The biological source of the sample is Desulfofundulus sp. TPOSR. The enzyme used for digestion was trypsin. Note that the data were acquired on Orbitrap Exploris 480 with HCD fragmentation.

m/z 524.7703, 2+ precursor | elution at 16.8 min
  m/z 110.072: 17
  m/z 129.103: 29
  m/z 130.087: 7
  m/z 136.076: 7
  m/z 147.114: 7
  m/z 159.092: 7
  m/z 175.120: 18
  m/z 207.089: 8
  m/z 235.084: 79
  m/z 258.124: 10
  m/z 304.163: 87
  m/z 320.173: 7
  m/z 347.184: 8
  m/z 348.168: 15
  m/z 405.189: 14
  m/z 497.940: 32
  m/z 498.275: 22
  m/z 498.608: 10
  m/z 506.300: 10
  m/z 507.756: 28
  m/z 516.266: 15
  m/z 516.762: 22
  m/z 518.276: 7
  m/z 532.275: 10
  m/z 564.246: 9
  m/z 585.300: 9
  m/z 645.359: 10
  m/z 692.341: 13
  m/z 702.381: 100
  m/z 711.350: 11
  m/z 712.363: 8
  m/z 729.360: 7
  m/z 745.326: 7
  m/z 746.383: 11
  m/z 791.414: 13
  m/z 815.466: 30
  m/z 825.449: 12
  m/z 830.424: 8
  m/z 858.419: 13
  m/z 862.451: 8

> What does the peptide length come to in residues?
Its length is 8 residues.

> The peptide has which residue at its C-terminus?
R, arginine.

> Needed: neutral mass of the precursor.
1047.526 Da = 2 × (m/z − 1.00728).

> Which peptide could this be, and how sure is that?
WAVKEMER
How sure: near certain

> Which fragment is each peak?
159.092: imm(W), 175.120: y1, 258.124: b2, 304.163: y2, 564.246: y4, 692.341: y5, 791.414: y6, 862.451: y7

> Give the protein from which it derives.
DNA translocase FtsK (GFC01_11520, A0A6N7ITU1, Desulfofundulus thermobenzoicus), residues 524 to 531 (not unique: other genes encoding it, 1).

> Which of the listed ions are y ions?
y1, y2, y4, y5, y6 and y7.